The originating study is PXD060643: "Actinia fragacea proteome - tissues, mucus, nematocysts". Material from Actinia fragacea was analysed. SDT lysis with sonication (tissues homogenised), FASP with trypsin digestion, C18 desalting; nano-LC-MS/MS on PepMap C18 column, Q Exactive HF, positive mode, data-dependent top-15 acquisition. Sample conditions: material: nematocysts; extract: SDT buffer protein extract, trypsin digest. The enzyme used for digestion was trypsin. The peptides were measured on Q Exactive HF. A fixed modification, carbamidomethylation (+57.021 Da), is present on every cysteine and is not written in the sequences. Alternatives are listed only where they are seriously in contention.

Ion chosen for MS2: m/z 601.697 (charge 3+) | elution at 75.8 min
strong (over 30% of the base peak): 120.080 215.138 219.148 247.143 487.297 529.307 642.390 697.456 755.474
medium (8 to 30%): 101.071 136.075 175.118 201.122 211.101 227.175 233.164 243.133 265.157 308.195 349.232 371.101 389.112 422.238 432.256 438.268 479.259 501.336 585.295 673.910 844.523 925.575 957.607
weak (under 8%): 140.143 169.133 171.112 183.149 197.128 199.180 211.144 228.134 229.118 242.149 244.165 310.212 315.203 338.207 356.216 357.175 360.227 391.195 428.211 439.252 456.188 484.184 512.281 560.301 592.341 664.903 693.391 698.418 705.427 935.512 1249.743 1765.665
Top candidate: ELITPPLNGLILPGVTR [almost certain, 99%]
PTMs: none
Theoretical neutral mass: 1802.0666 Da
Bonds covered: 10 of 16
Source protein: Branched-chain-amino-acid aminotransferase (LOC116306378, A0A6P8J2J0)
Protein positions: 178-194
Precursor neutral mass: 1802.069 Da
Residues whose order the peaks leave open: E1-L2, P5-N8, G14-T16
Peaks accounted for: y1 175.118; y4 432.256; y5 529.307; y5 2+ 265.157; y6 642.390; y7 755.474; y9 925.575; y13 2+ 673.910; b2 243.133; b3 356.216; b9 935.512; y5-NH3 512.281; y13-H2O 2+ 664.903; b3-H2O 338.207; b4-H2O 439.252; a2 215.138; PPL internal 308.195; PPLN internal 422.238; PPLNG internal 479.259; PPLNGL internal 592.341